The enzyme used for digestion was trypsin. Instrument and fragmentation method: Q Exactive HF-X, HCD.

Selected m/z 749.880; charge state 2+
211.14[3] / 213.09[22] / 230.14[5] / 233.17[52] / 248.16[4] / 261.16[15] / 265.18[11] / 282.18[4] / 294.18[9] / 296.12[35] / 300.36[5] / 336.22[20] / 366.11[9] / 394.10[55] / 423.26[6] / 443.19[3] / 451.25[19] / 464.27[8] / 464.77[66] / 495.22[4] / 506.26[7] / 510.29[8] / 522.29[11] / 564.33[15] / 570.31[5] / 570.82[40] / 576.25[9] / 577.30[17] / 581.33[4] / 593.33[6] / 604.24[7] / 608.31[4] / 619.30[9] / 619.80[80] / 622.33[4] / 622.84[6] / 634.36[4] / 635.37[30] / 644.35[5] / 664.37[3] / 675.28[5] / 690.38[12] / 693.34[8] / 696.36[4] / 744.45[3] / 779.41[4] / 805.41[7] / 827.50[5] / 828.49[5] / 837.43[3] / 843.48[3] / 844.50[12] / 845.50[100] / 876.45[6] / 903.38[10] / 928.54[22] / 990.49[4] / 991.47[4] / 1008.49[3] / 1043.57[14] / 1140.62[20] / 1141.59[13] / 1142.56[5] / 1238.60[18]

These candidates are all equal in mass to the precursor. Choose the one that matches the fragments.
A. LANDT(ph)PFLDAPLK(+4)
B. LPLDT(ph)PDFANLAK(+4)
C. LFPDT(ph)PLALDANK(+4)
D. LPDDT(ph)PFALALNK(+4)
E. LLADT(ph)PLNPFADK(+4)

Option C.

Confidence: near certain
Marked peaks: y2 at 265.18, y3 at 336.22, y4 at 451.25, y5 at 564.33, y6 at 635.37, y8 at 845.50, y8^2 at 423.26, y11 at 1238.60, y11^2 at 619.80, y12^2 at 693.34, b2 at 261.16, y2-NH3 at 248.16, y8-H2O at 827.50, y9-H3PO4 at 928.54, y9-H3PO4^2 at 464.77, y10-H3PO4 at 1043.57, y10-H3PO4^2 at 522.29, y11-H3PO4 at 1140.62, y11-H3PO4^2 at 570.82, y12-H3PO4^2 at 644.35, a2 at 233.17, PL internal at 211.14, PD internal at 213.09, PLA internal at 282.18, PDT(ph) internal at 394.10, PLALD internal at 510.29, PLALDA internal at 581.33, PDT(ph)PL internal at 604.24, PDT(ph)PLA internal at 675.28